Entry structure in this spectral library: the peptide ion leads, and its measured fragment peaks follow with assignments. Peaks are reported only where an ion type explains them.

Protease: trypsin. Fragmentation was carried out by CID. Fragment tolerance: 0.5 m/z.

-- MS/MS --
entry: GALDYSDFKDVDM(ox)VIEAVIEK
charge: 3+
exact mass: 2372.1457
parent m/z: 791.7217
mz, Height, annotation
688.39, 0.570, y6
737.38, 0.568, b13²⁺
752.91, 0.573, y13²⁺
801.46, 0.769, y7
802.43, 0.424, y7 isotope
908.07, 0.399, b16²⁺
927.57, 1.000, y16²⁺
943.70, 0.571, b17²⁺
1009.16, 0.930, y17²⁺
1066.65, 0.536, y18²⁺
Posterior probability: 99%